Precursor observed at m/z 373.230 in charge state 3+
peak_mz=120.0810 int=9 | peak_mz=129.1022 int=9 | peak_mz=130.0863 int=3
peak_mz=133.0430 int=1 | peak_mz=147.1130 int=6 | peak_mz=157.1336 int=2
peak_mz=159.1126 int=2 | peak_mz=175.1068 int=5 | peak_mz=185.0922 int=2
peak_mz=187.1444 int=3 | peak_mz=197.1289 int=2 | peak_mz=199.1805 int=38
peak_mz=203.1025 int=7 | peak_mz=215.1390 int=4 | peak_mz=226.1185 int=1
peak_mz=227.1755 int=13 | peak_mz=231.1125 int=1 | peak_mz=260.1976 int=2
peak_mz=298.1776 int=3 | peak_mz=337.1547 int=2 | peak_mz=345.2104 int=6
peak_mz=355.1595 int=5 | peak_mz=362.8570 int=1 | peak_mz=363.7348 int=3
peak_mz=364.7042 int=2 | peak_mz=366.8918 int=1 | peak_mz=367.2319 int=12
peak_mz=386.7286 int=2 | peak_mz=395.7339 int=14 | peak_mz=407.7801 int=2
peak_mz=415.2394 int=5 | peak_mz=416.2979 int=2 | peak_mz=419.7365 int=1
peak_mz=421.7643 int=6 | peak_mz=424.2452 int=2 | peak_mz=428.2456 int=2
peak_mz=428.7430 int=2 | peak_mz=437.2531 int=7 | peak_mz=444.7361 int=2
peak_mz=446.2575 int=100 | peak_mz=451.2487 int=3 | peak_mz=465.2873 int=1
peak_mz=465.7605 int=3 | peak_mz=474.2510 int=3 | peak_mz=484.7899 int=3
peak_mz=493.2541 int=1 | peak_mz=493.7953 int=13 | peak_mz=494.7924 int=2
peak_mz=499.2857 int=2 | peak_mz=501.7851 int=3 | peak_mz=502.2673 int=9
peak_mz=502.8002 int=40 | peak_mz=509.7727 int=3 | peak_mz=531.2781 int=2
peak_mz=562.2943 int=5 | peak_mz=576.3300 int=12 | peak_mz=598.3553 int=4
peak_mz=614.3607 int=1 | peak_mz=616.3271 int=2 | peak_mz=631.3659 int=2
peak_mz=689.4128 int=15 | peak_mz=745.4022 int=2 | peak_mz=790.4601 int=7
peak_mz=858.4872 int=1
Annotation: 129.1022 = y1-18, 130.0863 = y1-17, 133.0430 = imm C(cam), 147.1130 = y1, 175.1068 = internal TT-28, 185.0922 = internal TT-18, 187.1444 = internal LT-28, 197.1289 = internal LT-18, 199.1805 = a2, 203.1025 = internal TT, 215.1390 = internal LT, 227.1755 = b2, 260.1976 = y2, 345.2104 = y5(2+), 386.7286 = y6-18(2+), 395.7339 = y6(2+), 416.2979 = y3, 437.2531 = y7-18(2+), 446.2575 = y7(2+), 493.7953 = y8-18(2+), 502.8002 = y8(2+), 576.3300 = y4, 689.4128 = y5, 790.4601 = y6, 858.4872 = b7
Peptide candidates:
#1 LLTTIC[+57.0215]RLK, probability 99%
Modifications: carbamidomethylation on C6 | Formula: C49H92N14O13S | Precursor neutral mass: 1116.668 Da | Residues the ladder does not order: none

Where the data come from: Recorded for this sample: run type: standard. Frag. method: HCD. Source: synthetic peptides.